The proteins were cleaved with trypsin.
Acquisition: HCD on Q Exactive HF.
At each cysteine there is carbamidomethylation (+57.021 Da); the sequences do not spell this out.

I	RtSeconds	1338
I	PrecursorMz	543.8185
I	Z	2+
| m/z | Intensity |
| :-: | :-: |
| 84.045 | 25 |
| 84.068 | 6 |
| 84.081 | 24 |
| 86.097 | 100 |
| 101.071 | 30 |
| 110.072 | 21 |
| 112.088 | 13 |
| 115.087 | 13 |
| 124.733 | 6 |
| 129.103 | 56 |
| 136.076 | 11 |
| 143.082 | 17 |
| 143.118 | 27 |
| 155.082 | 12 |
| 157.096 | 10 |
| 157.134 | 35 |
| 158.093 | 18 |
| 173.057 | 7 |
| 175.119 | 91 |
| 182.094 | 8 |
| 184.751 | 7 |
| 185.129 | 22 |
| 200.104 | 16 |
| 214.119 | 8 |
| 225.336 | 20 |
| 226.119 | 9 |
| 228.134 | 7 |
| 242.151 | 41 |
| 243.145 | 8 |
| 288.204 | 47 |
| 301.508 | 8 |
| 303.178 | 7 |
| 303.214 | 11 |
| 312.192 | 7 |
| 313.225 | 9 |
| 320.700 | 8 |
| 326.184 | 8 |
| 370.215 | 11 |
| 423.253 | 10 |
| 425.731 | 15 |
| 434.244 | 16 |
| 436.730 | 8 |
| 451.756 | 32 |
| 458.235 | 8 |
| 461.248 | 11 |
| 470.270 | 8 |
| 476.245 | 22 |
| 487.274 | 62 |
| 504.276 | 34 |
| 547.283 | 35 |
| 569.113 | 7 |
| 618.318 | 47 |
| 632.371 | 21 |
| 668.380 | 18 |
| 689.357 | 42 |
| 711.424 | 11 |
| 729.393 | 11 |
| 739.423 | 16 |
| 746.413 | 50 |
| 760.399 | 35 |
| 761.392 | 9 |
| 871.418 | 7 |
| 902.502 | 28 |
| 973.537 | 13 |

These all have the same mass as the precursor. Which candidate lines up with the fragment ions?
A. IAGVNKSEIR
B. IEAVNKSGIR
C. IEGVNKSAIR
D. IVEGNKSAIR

Selected: A, IAGVNKSEIR. Ion types: b and y; matched: 11 for A, 4 for B, 4 for C and 4 for D.

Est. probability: 99%
Annotation: 84.045 = Imm-E-H2O, 84.081 = Imm-K-NH3, 86.097 = Imm-L/I, 112.088 = Imm-R-NH3, 129.103 = internal GV-CO, 157.096 = internal GV, 157.134 = a2+, 158.093 = y1-NH3+, 175.119 = y1+, 185.129 = b2+, 214.119 = internal VN, 228.134 = internal AGV, 242.151 = b3+, 243.145 = internal NK, 288.204 = y2+, 451.756 = y8++, 487.274 = y9++, 504.276 = y4+, 632.371 = y5+, 729.393 = y6-NH3+, 746.413 = y6+, 902.502 = y8+, 973.537 = y9+
Probable co-eluting peptide: KRPGSAAAQAAAAATER [z=3] - 476.245 = y4+, 547.283 = y5+, 618.318 = y6+, 668.380 = b7+, 689.357 = y7+, 739.423 = b8+